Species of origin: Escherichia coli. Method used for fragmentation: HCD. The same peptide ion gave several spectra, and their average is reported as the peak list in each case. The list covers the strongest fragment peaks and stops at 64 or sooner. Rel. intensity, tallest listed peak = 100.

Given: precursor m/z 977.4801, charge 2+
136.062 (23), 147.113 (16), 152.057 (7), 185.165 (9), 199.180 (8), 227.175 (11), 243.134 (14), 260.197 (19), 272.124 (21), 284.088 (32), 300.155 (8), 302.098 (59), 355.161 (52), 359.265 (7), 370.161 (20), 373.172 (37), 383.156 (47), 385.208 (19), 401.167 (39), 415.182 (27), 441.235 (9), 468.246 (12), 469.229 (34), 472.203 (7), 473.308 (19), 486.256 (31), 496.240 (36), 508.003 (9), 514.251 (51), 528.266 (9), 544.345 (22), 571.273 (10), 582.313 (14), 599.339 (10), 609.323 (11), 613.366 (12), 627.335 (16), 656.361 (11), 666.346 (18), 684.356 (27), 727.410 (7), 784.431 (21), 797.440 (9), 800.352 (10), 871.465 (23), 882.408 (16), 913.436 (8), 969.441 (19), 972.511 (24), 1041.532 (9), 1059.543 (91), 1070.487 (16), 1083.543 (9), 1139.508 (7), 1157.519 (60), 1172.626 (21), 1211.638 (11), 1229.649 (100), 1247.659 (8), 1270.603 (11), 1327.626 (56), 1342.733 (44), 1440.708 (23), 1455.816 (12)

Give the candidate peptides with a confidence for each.
EGDVLLGISTSGNS(+79.97)ANVIK [99%]

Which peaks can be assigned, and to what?
1229.649: y13-H3PO4 | 1059.543: y11-H3PO4 | 1157.519: y11 | 302.098: b3 | 1327.626: y13 | 514.251: b5 | 383.156: b4-H2O | 1342.733: y14-H3PO4 | 401.167: b4 | 373.172: a4 | 496.240: b5-H2O | 284.088: b3-H2O | 486.256: a5 | 684.356: b7 | 972.511: y10-H3PO4 | 871.465: y9-H3PO4 | 1440.708: y14 | 544.345: y5 | 1172.626: y12-H3PO4 | 784.431: y8-H3PO4 | 272.124: int(GDV) | 385.208: int(GDVL) | 969.441: y9 | 260.197: y2 | 473.308: y4 | 666.346: b7-H2O | 1070.487: y10 | 627.335: b6 | 147.113: y1 | 882.408: y8 | 613.366: y6-H3PO4 | 1455.816: y15-H3PO4 | 609.323: b6-H2O | 1270.603: y12 | 656.361: a7 | 227.175: int(LL) | 599.339: a6 | 797.440: b8 | 199.180: int(LL-CO) | 727.410: y7-H3PO4 | 1139.508: y11-H2O | 359.265: y3

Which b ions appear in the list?
b3, b4, b5, b6, b7 and b8.

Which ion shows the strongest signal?
The identity of the m/z 1229.649 peak is y13-H3PO4: the last 13 residues (GISTSGNSANVIK), charge 1+ after loss of phosphoric acid.